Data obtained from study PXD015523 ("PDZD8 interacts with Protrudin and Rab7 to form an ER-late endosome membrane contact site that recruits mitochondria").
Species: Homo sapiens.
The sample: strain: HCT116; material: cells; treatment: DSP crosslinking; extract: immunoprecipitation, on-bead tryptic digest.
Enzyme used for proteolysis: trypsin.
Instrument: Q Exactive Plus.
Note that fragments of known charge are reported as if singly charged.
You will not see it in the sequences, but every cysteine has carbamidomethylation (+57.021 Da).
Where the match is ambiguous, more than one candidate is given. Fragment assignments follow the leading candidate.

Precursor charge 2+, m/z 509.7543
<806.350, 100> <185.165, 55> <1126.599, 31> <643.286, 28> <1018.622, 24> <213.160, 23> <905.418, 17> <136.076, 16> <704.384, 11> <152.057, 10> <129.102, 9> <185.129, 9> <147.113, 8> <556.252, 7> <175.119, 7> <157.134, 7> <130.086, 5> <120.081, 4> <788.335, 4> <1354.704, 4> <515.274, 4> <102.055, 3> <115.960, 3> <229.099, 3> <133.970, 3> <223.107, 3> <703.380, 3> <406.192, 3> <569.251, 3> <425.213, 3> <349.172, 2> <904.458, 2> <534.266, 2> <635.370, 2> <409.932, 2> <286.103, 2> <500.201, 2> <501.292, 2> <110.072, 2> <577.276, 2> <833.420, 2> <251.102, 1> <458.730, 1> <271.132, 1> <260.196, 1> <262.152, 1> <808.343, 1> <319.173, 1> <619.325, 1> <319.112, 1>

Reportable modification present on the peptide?
The answer is no.

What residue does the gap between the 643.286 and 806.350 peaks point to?
Delta = 163.064; match: tyrosine (Y) (residue mass 163.063).

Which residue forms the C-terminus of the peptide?
It is arginine (R).

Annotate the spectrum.
175.119 y1 | 262.152 y2 | 425.213 y3 | 556.252 y4 | 643.286 y5 | 806.350 y6 | 905.418 y7 | 213.160 b2 | 788.335 y6-H2O | 185.165 a2 | 223.107 YS-CO internal | 251.102 YS internal | 136.076 imm. Y

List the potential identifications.
IVYSMYSR, 99%

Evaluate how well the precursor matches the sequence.
m/z (calc) = 509.7550; error = -1.3 ppm.